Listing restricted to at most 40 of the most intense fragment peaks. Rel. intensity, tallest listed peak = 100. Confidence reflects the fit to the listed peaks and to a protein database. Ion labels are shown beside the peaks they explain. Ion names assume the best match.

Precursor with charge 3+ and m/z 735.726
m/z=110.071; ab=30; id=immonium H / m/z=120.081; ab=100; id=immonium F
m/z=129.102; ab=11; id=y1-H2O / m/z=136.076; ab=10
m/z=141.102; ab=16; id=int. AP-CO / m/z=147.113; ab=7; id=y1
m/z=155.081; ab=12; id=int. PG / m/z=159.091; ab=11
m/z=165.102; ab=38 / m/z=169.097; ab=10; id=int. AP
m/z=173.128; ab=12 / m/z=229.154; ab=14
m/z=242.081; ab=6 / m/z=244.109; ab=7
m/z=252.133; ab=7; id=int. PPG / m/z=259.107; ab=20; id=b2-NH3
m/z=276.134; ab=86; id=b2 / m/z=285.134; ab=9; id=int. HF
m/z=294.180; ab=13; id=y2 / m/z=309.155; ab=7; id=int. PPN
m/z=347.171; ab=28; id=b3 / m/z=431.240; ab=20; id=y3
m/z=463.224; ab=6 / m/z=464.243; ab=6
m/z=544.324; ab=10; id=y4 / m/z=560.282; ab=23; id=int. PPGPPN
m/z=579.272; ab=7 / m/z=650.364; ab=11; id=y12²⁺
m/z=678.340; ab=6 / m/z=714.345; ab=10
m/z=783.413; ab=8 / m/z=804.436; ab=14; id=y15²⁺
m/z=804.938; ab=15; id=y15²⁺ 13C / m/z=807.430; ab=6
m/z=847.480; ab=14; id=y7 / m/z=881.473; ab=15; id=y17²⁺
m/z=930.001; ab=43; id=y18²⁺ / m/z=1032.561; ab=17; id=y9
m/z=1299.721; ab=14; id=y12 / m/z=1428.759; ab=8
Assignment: FQAPPGPPNPGLGQGFVLHFK, high
Elemental formula: C106H153N27O25; Monoisotopic mass: 2204.1531 Da; Bond coverage: 11 of 20; Protein's organism: Homo sapiens; Residues whose order the peaks leave open: F1-Q2, P5-G6, P7-N9, P10-L12, G13-Q14, G15-V17

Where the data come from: Origin (species): Homo sapiens. Sample conditions: material: urine; clinical group: healthy; extract: protein fraction (ultrafiltration retentate, digested); fraction: fraction 6; method: LC-MS/MS, Q Exactive. Fragmented using HCD.